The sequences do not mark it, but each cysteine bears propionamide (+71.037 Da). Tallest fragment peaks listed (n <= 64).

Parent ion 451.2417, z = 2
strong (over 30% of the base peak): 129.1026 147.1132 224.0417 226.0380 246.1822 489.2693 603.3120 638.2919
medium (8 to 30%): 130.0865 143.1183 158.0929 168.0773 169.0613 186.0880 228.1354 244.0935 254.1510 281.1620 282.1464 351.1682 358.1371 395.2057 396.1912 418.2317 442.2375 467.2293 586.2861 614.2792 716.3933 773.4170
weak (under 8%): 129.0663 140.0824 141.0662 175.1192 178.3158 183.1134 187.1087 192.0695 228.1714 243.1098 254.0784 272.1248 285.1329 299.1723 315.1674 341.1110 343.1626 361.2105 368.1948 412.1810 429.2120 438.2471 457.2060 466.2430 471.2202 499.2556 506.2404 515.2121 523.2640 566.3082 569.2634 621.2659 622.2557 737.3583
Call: QGINAGDVK (confidence 0.99)
Mass error: +2.6 ppm | Share of listed intensity explained: 66% | Termini: one end was not made by the enzyme | Order not shown by the fragments: none
Fragment ions: 246.1822 (y2) | 638.2919 (b7-18) | 147.1132 (y1) | 603.3120 (y6) | 129.1026 (y1-18) | 489.2693 (y5) | 130.0865 (y1-17) | 418.2317 (y4) | 586.2861 (y6-17) | 186.0880 (b2) | 168.0773 (b2-18) | 358.1371 (internal NAGD) | 169.0613 (b2-17) | 773.4170 (y8) | 442.2375 (p-18(2+)) | 467.2293 (b5-17) | 244.0935 (internal AGD) | 158.0929 (a2) | 395.2057 (b4-18) | 396.1912 (b4-17) | 282.1464 (b3-17) | 228.1354 (internal IN) | 281.1620 (b3-18) | 716.3933 (y7) | 299.1723 (b3) | 361.2105 (y3) | 466.2430 (b5-18) | 228.1714 (y2-18) | 523.2640 (b6-18) | 737.3583 (b8-18) | 343.1626 (internal AGDV) | 243.1098 (internal NAG) | 272.1248 (internal GDV) | 129.0663 (internal AG)

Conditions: Recorded for this sample: organism: Arabidopsis thaliana; material: recombinant DMC1 protein purified from Escherichia coli; treatment: in vitro ubiquitination assay. Proteolysis was carried out with trypsin. MS used: Orbitrap Fusion Lumos.